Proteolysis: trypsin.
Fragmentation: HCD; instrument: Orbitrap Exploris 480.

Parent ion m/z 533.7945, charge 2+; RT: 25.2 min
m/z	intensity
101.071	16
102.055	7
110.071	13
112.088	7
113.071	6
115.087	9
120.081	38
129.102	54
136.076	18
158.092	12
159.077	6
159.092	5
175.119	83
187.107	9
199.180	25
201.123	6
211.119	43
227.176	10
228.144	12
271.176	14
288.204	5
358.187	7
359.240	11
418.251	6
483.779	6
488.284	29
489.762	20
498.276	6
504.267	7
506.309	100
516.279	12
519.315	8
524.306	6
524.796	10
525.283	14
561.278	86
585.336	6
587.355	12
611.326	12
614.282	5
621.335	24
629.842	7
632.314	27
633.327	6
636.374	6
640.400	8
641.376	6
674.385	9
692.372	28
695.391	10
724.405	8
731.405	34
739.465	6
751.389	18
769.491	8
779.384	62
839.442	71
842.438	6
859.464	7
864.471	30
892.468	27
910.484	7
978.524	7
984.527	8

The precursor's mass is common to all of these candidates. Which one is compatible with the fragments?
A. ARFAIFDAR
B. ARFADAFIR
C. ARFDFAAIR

Result: B, ARFADAFIR. Number of matched b and y ions: 7 for A, 12 for B and 9 for C.

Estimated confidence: 99%
Labelled peaks: 112.088 = imm R-NH3; 120.081 = imm F; 158.092 = y1-NH3; 175.119 = y1; 211.119 = b2-NH3; 228.144 = b2; 271.176 = y2-NH3; 288.204 = y2; 358.187 = b3-NH3; 489.762 = y8-NH3++; 498.276 = y8++; 506.309 = y4; 525.283 = p-NH3++; 561.278 = b5; 621.335 = y5; 632.314 = b6; 692.372 = y6; 751.389 = a7; 779.384 = b7; 839.442 = y7; 864.471 = a8; 892.468 = b8; 978.524 = y8-NH3